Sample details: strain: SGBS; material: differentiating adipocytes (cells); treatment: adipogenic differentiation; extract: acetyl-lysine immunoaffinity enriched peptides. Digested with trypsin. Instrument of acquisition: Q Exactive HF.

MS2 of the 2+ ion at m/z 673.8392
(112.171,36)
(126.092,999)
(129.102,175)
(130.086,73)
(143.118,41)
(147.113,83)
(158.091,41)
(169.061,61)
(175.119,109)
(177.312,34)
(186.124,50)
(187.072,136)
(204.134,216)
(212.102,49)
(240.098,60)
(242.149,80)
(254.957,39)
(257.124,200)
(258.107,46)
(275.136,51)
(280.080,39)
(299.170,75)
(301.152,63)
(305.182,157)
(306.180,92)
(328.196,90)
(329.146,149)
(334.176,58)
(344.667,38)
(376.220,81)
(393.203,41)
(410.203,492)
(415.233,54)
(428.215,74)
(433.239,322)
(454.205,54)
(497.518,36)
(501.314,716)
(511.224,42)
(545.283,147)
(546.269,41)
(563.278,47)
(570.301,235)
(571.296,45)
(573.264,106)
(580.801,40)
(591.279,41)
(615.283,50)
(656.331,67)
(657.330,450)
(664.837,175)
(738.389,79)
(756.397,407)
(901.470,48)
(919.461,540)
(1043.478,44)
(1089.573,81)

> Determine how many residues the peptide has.
It has 13 residues.

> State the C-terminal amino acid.
Lysine, i.e. K.

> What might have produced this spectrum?
EGAK(ac)YVSHGATGK [0.99]

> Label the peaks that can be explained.
imm. K(ac)-17 at 126.09; y1-18 at 129.10; y1-17 at 130.09; imm. K(ac) at 143.12; y1 at 147.11; b2-18 at 169.06; y2-18 at 186.12; b2 at 187.07; y2 at 204.13; b3-18 at 240.10; internal-AK(ac) at 242.15; b3 at 258.11; internal-GAK(ac) at 299.17; y3 at 305.18; internal-K(ac)Y-28 at 306.18; internal-K(ac)Y at 334.18; y4 at 376.22; b4-18 at 410.20; y5-18 at 415.23; b4 at 428.22; y5 at 433.24; y10^2 at 545.28; b11-18^2 at 563.28; y6 at 570.30; b5-18 at 573.26; y11^2 at 580.80; b5 at 591.28; y7 at 657.33; prec-18^2 at 664.84; y8-18 at 738.39; y8 at 756.40; y9 at 919.46; y10 at 1089.57